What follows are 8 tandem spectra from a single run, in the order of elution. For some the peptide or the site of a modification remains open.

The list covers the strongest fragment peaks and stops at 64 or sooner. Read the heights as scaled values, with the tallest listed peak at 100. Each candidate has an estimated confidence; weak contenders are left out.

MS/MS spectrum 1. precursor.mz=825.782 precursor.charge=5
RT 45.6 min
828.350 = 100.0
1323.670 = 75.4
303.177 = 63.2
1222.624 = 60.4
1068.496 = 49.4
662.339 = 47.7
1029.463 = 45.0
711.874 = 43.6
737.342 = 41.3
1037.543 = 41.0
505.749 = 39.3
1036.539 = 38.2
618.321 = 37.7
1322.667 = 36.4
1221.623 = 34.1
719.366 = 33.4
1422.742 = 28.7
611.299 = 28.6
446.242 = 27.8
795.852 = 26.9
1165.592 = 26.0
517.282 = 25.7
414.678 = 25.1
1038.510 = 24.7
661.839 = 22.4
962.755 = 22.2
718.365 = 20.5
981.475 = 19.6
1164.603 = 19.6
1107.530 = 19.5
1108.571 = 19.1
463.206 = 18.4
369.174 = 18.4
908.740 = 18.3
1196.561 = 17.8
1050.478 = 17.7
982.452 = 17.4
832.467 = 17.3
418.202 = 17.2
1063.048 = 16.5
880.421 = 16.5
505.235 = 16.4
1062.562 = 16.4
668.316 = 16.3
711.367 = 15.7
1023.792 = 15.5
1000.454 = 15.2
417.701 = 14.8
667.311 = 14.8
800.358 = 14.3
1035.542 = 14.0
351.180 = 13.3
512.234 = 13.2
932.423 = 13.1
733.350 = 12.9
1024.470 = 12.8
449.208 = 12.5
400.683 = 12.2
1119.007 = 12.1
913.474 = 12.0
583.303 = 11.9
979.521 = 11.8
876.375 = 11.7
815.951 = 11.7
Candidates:
  IC[Carbamidomethyl]THVGC[Carbamidomethyl]PISLYEQQTHHVLC[Carbamidomethyl]PC[Carbamidomethyl]HQSTFDLSDGAR isolated at M+1	98%
Calculated monoisotopic mass: 4122.8557 Da
Taxon: Streptomyces peucetius
Measured neutral mass: 4123.874 Da (M+1 peak)
Explained peaks: [(828.350, "b7"), (303.177, "y3"), (1068.496, "y10"), (1029.463, "y26+++"), (618.321, "y6"), (611.299, "b5"), (795.852, "y14++"), (414.678, "b7++"), (962.755, "y24+++"), (981.475, "y9"), (463.206, "b8++"), (1196.561, "y11"), (1050.478, "y18++"), (418.202, "y4"), (880.421, "y8"), (505.235, "y5"), (668.316, "b6"), (1000.454, "y25+++"), (667.311, "y12++"), (800.358, "a7"), (512.234, "b4"), (932.423, "y16++"), (733.350, "y7"), (1119.007, "y19++"), (583.303, "a5")]

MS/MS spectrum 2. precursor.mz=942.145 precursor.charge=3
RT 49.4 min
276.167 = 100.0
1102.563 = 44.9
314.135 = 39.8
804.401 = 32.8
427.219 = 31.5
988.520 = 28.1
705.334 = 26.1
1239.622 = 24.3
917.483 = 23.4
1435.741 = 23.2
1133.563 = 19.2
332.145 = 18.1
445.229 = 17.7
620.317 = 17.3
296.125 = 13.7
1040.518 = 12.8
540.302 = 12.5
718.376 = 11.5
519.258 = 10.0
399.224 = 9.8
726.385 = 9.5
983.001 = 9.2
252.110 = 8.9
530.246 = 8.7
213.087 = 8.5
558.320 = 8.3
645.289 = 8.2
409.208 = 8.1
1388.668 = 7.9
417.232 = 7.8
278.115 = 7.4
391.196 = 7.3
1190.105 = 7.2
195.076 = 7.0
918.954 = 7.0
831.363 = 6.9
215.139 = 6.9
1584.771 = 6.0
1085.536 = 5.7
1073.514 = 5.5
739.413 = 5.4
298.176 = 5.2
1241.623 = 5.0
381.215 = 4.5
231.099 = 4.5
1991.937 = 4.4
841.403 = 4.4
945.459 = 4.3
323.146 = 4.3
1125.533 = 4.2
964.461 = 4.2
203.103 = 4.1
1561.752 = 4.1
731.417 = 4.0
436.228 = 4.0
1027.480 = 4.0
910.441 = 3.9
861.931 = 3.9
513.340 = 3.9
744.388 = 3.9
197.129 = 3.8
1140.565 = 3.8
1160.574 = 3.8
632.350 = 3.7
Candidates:
  ETTLLWDKNTGEPVHNAIVWQDTR isolated at M+1	50%
  ETTLLWDKNTGEPVHNALVWQDTR isolated at M+1	50%
I/L variants: identical fragment masses.
Measured neutral mass: 2823.413 Da (M+1 peak)
Explained peaks (top candidate): [(276.167, "y2"), (1102.563, "y9"), (314.135, "b3-H2O"), (804.401, "y6"), (427.219, "b4-H2O"), (988.520, "y8"), (705.334, "y5"), (1239.622, "y10"), (917.483, "y7"), (1435.741, "y12"), (1133.563, "y19++"), (332.145, "b3"), (445.229, "b4"), (620.317, "y10++"), (1040.518, "y18++"), (540.302, "b5-H2O"), (718.376, "y12++"), (519.258, "y4"), (726.385, "b6-H2O"), (983.001, "y17++"), (252.110, "internal-HN"), (213.087, "b2-H2O"), (558.320, "b5"), (1388.668, "b12"), (417.232, "a4"), (391.196, "y3"), (1190.105, "y20++"), (918.954, "y16++"), (215.139, "internal-TL"), (1584.771, "b14"), (1085.536, "y9-NH3"), (1241.623, "b11-H2O"), (231.099, "b2"), (841.403, "b7-H2O"), (945.459, "b17-NH3++"), (323.146, "internal-HNA"), (203.103, "a2"), (436.228, "internal-HNAI"), (910.441, "y16-NH3++"), (861.931, "y15++"), (744.388, "b6"), (197.129, "internal-PV"), (632.350, "internal-PVHNAI")]

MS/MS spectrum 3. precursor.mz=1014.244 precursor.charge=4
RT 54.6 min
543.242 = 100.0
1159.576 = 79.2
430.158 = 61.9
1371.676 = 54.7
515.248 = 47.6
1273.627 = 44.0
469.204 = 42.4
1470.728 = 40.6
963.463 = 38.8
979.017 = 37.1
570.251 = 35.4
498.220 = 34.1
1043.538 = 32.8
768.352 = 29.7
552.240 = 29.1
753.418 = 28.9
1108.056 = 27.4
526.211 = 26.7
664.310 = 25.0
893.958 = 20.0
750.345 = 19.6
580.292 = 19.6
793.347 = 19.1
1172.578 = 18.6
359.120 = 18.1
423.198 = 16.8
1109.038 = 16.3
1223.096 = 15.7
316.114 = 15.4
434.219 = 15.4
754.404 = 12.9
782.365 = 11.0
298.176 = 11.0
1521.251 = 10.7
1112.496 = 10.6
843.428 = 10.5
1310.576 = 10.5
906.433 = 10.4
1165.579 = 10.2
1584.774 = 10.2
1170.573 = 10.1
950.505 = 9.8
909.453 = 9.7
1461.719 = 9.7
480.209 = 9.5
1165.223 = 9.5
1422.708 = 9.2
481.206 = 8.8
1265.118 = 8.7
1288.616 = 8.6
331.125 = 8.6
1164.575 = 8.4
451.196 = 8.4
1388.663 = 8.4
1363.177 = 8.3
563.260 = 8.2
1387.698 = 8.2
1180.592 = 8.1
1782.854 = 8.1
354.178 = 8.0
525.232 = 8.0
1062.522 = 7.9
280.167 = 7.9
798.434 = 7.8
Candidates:
  ADENIPAAGGDTPTPVTTEEEGLTQRIEPVGLETEMQR isolated at M+2	99%
Calculated monoisotopic mass: 4050.9328 Da
Measured neutral mass: 4052.947 Da (M+2 peak)
Explained peaks: [(543.242, "b5"), (1159.576, "y10"), (430.158, "b4"), (1371.676, "y24++"), (515.248, "a5"), (1273.627, "y22++"), (469.204, "internal-PAAGGD"), (1470.728, "y26++"), (963.463, "y8"), (979.017, "y17++"), (1043.538, "y18++"), (1108.056, "y19++"), (526.211, "b5-NH3"), (664.310, "y5"), (893.958, "y15++"), (580.292, "y10++"), (793.347, "y6"), (1172.578, "y20++"), (359.120, "internal-DEN"), (1223.096, "y21++"), (316.114, "b3"), (434.219, "y3"), (782.365, "b8"), (298.176, "internal-TPV"), (1521.251, "y27++"), (1112.496, "b12"), (843.428, "y14++"), (1310.576, "b14"), (906.433, "y7"), (1170.573, "y33+++"), (950.505, "y16++"), (1461.719, "y26-H2O++"), (1265.118, "y22-NH3++"), (1288.616, "y11"), (331.125, "internal-GGDT"), (1363.177, "y24-NH3++"), (563.260, "y4"), (354.178, "internal-PAAGG"), (525.232, "b5-H2O"), (1062.522, "y9"), (280.167, "internal-TPV-H2O")]

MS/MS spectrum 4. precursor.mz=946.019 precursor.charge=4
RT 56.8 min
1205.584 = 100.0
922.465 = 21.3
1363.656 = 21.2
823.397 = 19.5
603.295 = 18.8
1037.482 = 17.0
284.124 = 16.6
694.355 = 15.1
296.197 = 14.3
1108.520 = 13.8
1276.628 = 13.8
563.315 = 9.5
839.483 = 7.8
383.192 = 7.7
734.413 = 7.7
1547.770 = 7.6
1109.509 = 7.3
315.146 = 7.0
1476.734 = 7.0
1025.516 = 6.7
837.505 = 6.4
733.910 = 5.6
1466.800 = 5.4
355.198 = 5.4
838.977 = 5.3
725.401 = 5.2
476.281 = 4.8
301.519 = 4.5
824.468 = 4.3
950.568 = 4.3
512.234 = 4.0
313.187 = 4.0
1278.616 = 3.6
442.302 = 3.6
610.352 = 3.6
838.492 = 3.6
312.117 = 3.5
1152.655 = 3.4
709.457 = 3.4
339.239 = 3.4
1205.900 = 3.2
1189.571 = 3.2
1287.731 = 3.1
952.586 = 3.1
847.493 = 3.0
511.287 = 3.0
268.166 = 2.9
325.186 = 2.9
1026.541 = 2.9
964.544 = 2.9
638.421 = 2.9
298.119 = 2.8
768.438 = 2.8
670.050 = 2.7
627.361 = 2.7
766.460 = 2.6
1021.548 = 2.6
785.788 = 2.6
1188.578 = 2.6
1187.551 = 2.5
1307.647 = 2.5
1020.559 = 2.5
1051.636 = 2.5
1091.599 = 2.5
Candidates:
  ITVKPVADKVTEGQPLKWQIALSAPADVEMSSTLR isolated at M+2	98%
Calculated monoisotopic mass: 3778.0339 Da
Measured neutral mass: 3780.047 Da (M+2 peak)
Explained peaks: [(1205.584, "y11"), (922.465, "y8"), (1363.656, "y13"), (823.397, "y7"), (603.295, "y11++"), (1037.482, "y9"), (284.124, "internal-PAD"), (694.355, "y6"), (296.197, "b3-H2O"), (1108.520, "y10"), (1276.628, "y12"), (563.315, "y5"), (839.483, "b16++ M+1"), (383.192, "internal-PVAD"), (734.413, "b14++ M+1"), (1547.770, "y15"), (315.146, "internal-WQ"), (1476.734, "y14"), (733.910, "b14++"), (1466.800, "b14"), (838.977, "b16++"), (725.401, "b14-NH3++"), (476.281, "y4"), (512.234, "internal-PADVE"), (313.187, "internal-QIA"), (442.302, "b4"), (610.352, "internal-PVADKV"), (709.457, "b7"), (339.239, "internal-PLK"), (1189.571, "y11-NH3 M+1"), (1287.731, "b24++"), (952.586, "b9"), (511.287, "internal-PVADK"), (268.166, "internal-PVA"), (638.421, "b6"), (768.438, "b21+++"), (766.460, "internal-PLKWQI"), (1188.578, "y11-NH3"), (1187.551, "y11-H2O"), (1051.636, "b10")]

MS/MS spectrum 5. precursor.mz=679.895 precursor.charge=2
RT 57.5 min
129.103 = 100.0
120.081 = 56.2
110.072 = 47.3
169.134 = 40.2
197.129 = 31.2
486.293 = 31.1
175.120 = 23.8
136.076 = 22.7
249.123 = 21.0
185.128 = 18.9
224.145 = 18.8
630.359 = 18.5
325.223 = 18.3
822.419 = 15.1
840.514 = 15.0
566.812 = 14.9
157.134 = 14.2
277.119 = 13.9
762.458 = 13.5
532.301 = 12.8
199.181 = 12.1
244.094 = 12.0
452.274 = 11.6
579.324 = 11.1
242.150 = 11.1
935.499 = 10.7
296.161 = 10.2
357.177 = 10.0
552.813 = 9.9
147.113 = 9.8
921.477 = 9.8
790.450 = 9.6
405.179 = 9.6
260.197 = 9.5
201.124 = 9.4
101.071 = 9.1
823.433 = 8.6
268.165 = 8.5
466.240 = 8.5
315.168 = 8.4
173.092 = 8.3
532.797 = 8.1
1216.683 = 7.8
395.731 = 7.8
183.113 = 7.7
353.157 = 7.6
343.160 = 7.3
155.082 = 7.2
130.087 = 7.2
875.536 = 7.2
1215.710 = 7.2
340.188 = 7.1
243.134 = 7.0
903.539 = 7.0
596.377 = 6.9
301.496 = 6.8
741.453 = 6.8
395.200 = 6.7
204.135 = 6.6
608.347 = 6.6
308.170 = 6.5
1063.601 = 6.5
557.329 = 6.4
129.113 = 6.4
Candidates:
  FEAGIVALAPELK isolated at M+1	95%
Calculated monoisotopic mass: 1356.7653 Da
Taxon: Streptomyces peucetius
Measured neutral mass: 1357.775 Da (M+1 peak)
Explained peaks: [(129.103, "y1-H2O"), (120.081, "Imm-F"), (486.293, "y4"), (249.123, "a2"), (840.514, "y8"), (277.119, "b2"), (242.150, "internal-AGI"), (147.113, "y1"), (405.179, "b4"), (260.197, "y2"), (130.087, "y1-NH3"), (340.188, "internal-PEL"), (741.453, "y7"), (557.329, "y5")]

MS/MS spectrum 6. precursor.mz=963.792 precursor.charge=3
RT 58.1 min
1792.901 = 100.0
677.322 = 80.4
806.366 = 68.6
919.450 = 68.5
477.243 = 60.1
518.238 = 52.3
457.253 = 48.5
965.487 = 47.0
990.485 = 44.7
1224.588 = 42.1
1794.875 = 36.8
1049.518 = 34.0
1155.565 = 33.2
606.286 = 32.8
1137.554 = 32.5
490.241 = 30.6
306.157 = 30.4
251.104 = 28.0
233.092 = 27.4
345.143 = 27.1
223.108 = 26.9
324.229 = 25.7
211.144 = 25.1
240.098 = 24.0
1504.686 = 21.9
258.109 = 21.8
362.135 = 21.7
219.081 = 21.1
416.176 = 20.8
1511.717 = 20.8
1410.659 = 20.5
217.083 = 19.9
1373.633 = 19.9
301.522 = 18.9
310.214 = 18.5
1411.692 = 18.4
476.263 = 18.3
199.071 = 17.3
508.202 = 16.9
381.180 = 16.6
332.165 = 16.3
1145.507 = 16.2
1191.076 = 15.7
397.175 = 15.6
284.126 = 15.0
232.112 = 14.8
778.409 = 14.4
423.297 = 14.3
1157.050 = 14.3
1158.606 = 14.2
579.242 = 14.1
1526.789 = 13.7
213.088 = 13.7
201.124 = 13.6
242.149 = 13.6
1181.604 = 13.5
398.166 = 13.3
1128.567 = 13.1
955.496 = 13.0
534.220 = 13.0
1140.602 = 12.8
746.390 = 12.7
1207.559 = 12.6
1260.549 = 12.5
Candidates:
  YSEQAPDPAHPLATWSFALEAEGSGTR isolated at M+1	99%
Calculated monoisotopic mass: 2887.3413 Da
Measured neutral mass: 2888.354 Da (M+1 peak)
Explained peaks: [(1792.901, "y17"), (677.322, "y7"), (806.366, "y8"), (919.450, "y9"), (477.243, "y5"), (518.238, "internal-PDPAH"), (965.487, "y18++"), (990.485, "y10"), (1224.588, "y12"), (1049.518, "y20++"), (1155.565, "y22++"), (606.286, "y6"), (1137.554, "y11"), (306.157, "internal-PAH"), (251.104, "b2"), (233.092, "b2-H2O"), (345.143, "internal-SEQ"), (223.108, "a2"), (211.144, "internal-PL"), (240.098, "internal-EQ-H2O"), (258.109, "internal-EQ"), (362.135, "b3-H2O"), (416.176, "internal-SEQA"), (1511.717, "y14"), (1410.659, "y13"), (217.083, "internal-SE"), (199.071, "internal-SE-H2O"), (508.202, "b4"), (381.180, "internal-APDP"), (1191.076, "y23++"), (284.126, "internal-APD"), (579.242, "b5"), (213.088, "internal-PD"), (1207.559, "y12-NH3")]

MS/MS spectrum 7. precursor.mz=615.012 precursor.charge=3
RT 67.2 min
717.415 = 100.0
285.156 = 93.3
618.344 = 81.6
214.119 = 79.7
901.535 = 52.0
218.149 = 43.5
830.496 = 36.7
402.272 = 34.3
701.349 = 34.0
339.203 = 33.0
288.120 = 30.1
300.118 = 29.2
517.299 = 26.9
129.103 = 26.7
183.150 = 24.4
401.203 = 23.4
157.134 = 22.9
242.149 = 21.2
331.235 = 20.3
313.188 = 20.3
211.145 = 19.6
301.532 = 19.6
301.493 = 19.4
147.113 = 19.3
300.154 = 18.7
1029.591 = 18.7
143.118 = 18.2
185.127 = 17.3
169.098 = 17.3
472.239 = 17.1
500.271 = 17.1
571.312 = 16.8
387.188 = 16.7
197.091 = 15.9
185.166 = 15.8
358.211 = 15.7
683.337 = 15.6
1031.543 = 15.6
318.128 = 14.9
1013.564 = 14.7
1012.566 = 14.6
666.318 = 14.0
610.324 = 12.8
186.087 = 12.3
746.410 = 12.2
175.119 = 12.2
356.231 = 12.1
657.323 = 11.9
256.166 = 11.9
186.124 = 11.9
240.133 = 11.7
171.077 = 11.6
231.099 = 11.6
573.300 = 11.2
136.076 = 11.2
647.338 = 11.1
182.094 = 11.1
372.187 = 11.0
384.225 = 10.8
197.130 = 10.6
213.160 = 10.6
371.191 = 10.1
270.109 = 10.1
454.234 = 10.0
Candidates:
  VNAVSTQ[Deamidated]IQALVTDALAK	90%
Calculated monoisotopic mass: 1842.0098 Da
Measured neutral mass: 1842.014 Da
Explained peaks: [(717.415, "y7"), (285.156, "b3"), (618.344, "y6"), (214.119, "b2"), (901.535, "y9"), (218.149, "y2"), (830.496, "y8"), (402.272, "y4"), (701.349, "b7"), (288.120, "internal-TDA"), (300.118, "internal-STQ[Deamidated]-H2O"), (517.299, "y5"), (129.103, "y1-H2O"), (401.203, "internal-TDAL"), (157.134, "internal-AL-CO"), (242.149, "internal-IQ"), (331.235, "y3"), (313.188, "internal-IQA"), (147.113, "y1"), (300.154, "internal-DAL"), (1029.591, "y10"), (185.127, "internal-AL"), (472.239, "internal-TQ[Deamidated]IQ"), (500.271, "y5-NH3"), (387.188, "internal-VTDA"), (197.091, "b2-NH3"), (185.166, "internal-LV-CO"), (683.337, "b7-H2O"), (318.128, "internal-STQ[Deamidated]"), (1013.564, "y10-NH3 M+1"), (1012.566, "y10-NH3"), (186.087, "internal-NA"), (356.231, "a4"), (256.166, "internal-ALA"), (186.124, "a2"), (231.099, "internal-TQ[Deamidated]"), (372.187, "internal-NAVS"), (384.225, "b4"), (213.160, "internal-LV"), (371.191, "internal-Q[Deamidated]IQ"), (270.109, "internal-TDA-H2O"), (454.234, "b5-NH3")]

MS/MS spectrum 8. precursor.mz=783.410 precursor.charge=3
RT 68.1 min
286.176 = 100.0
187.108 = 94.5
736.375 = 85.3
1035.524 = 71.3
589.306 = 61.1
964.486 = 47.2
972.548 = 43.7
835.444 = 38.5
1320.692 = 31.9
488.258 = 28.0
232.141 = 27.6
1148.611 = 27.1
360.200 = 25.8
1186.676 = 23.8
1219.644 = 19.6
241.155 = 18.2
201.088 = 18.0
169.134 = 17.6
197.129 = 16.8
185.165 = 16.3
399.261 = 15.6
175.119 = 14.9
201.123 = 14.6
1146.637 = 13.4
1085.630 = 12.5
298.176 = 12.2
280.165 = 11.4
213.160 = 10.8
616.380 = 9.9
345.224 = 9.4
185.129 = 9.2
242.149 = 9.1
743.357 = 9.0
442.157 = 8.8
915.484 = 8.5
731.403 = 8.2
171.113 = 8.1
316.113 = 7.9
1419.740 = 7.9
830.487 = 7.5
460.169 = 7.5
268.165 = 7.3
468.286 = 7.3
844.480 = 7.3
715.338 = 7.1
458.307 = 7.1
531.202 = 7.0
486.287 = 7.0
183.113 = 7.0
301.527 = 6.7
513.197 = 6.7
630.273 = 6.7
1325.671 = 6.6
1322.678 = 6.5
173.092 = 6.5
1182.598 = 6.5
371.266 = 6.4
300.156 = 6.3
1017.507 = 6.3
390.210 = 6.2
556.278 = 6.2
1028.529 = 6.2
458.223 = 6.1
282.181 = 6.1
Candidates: unidentified
Measured neutral mass: 2347.208 Da

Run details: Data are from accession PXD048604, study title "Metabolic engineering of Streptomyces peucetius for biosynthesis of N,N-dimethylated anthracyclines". Material from Streptomyces peucetius subsp. caesius was analysed. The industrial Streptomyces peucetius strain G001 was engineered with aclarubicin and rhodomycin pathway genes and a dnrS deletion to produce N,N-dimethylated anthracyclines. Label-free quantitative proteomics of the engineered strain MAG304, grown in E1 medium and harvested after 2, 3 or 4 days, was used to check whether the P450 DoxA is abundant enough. The protein sample was treated with trypsin for digestion. MS/MS on Q Exactive HF, fragmentation by HCD.